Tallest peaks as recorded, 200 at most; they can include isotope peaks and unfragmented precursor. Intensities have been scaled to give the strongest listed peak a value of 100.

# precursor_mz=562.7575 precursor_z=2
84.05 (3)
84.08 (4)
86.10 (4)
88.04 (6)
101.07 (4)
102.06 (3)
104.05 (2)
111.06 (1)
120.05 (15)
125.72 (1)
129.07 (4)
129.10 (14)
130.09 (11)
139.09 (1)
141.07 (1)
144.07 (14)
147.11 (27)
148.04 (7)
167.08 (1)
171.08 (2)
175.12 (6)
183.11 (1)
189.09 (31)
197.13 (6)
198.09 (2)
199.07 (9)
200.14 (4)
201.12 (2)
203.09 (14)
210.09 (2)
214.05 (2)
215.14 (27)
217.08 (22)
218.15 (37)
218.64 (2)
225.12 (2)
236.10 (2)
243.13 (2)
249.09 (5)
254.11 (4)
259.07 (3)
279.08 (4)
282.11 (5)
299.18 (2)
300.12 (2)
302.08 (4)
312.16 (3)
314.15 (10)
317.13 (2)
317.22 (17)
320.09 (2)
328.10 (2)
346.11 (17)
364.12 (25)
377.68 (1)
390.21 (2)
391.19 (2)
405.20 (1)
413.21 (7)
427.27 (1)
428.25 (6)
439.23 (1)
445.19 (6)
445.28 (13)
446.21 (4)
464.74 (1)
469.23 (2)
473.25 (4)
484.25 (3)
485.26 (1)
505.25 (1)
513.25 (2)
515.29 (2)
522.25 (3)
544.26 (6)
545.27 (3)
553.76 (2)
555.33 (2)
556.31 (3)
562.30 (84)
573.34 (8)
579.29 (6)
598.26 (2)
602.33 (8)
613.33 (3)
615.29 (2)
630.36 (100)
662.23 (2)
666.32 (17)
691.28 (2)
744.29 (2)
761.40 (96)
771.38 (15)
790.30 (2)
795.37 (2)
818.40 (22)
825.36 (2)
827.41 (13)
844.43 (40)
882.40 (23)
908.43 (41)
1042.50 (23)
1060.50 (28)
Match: DTM(+15.99)MGQQVAK
Certainty: confident
Next best: none
Precursor error: +0.2 ppm
Bonds covered: 9 of 9
Protein: Prostaglandin reductase 1 (PTGR1, Q14914)
Residues: 61-70
Organism: Homo sapiens
Order not shown by the fragments: none
Identified fragments: Q-NH3 immonium (84.05), K-NH3 immonium (84.08), a1 (88.04), Q immonium (101.07), M immonium (104.05), y1-H2O (129.10), y1-NH3 (130.09), y1 (147.11), a2 (189.09), b2-H2O (199.07), y2-H2O (200.14), y2-NH3 (201.12), b2 (217.08), y2 (218.15), internal TM(+15.99) (249.09), internal M(+15.99)M (279.08), b3-CH4SO (300.12), internal GQQ (314.15), internal MGQ (317.13), y3 (317.22), b3-H2O (346.11), b3 (364.12), internal GQQV (413.21), y4-H2O (427.27), y4-NH3 (428.25), internal MGQQ (445.19), y4 (445.28), y8-NH3(2+) (446.21), y9-CH4SO(2+) (473.25), y9(2+) (505.25), p-H2O(2+) (553.76), y5-NH3 (556.31), y5 (573.34), y6-NH3 (613.33), y6 (630.36), b6-H2O (662.23), y7 (761.40), y8-CH4SO (844.43), y8 (908.43)

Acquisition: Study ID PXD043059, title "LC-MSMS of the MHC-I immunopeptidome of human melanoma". Sampled organism(s): Homo sapiens. Conditions of this sample: extract: MHC class I immunoprecipitated peptides. The samples were not digested with a protease. Instrument of acquisition: orbitrap.